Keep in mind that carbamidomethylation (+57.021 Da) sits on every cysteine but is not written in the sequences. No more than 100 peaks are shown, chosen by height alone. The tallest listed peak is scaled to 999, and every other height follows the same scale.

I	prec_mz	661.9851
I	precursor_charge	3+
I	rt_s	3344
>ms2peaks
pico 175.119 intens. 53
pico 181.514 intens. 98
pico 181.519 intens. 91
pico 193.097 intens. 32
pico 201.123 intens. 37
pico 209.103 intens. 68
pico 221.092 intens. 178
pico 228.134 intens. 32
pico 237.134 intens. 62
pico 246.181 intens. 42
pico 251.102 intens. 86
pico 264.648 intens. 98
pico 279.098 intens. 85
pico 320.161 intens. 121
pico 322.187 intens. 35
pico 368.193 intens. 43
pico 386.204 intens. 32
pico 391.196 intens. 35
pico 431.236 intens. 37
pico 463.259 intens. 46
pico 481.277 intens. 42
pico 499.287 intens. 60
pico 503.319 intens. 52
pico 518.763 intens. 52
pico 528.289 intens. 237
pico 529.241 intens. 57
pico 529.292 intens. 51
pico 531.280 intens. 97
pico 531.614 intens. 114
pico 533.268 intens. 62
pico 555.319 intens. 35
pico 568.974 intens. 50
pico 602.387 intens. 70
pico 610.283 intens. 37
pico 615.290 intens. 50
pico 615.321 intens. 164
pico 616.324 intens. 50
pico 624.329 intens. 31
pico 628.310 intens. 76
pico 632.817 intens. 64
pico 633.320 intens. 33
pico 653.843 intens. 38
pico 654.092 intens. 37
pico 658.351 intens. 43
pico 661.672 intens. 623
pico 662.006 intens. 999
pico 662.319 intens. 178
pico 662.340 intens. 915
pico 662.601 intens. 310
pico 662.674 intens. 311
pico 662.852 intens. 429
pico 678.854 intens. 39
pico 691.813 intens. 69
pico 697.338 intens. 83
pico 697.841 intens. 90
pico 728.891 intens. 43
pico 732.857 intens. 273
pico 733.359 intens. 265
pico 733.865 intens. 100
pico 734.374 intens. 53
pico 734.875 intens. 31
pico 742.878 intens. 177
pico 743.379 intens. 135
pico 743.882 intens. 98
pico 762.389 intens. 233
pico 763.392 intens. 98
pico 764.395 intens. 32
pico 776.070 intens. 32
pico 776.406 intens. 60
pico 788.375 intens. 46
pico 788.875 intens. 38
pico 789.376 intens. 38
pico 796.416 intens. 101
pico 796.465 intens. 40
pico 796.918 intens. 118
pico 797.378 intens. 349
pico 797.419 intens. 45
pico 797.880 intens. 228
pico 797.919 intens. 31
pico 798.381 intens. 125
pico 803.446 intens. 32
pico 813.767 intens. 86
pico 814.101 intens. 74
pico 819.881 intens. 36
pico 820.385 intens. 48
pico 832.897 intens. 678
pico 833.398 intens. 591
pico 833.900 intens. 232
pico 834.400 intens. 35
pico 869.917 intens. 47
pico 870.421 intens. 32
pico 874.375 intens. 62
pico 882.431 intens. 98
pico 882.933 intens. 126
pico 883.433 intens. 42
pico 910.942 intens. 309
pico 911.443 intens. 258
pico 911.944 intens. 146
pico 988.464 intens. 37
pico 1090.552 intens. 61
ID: YGVAEAELDRAFEAASER [high]
Modified residues: none
Formula: C85H130N24O31
Monoisotopic mass: 1982.9334 Da
Matched intensity: 38%
Cleavages seen: 11 of 17
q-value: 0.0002
Protein: Flagella associated protein 234 (FAP234, U3U3P6)
Neutral mass: 1982.933 Da
Assignments: 175.12 [y1] | 193.10 [a2] | 221.09 [b2] | 228.13 [int. GVA] | 320.16 [b3] | 391.20 [b4] | 518.76 [y9++] | 533.27 [y5] | 632.82 [y11++] | 633.32 [y11++ isotope] | 697.34 [y12++] | 697.84 [y12++ isotope] | 732.86 [y13++] | 733.36 [y13++ isotope] | 733.87 [y13++ 2nd isotope] | 788.38 [b15-H2O++] | 788.88 [b15-H2O++ isotope] | 789.38 [b15-H2O++ 2nd isotope] | 797.38 [b15++] | 797.88 [b15++ isotope] | 798.38 [b15++ 2nd isotope] | 832.90 [y15++] | 833.40 [y15++ isotope] | 833.90 [y15++ 2nd isotope] | 834.40 [y15++ 3rd isotope] | 882.43 [y16++] | 882.93 [y16++ isotope] | 883.43 [y16++ 2nd isotope] | 910.94 [y17++] | 911.44 [y17++ isotope] | 911.94 [y17++ 2nd isotope]
Likely co-fragmented peptide: DYIHVMDLAEGHVSAVVK (3+, m/z 661.67): 246.18 [y2] | 279.10 [b2] | 503.32 [y5] | 529.24 [b4] | 602.39 [y6] | 628.31 [b5] | 796.47 [y8] | 874.38 [b7]

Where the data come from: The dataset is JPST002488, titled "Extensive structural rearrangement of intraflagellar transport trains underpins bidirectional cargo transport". The sample comes from Chlamydomonas reinhardtii. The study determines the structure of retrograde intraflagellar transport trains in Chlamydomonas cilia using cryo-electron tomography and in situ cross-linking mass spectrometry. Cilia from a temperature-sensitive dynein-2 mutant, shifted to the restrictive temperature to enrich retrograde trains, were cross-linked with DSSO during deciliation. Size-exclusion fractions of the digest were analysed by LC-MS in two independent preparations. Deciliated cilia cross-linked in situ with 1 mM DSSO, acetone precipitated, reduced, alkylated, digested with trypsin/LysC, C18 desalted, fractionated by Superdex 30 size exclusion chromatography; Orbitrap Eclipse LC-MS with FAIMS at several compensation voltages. Experimental condition: strain: CC-4422 (dhc1b-3, mt+); genotype: dhc1b-3 temperature-sensitive dynein-2 heavy chain mutant; material: cilia; treatment: 34 °C for 10 hours, in situ DSSO cross-linking; medium: Tris-acetate-phosphate (TAP); extract: DSSO cross-linked peptides, size exclusion chromatography fraction; fraction: SEC C4. Protease for the digest: trypsin. Acquisition was done on Orbitrap Eclipse.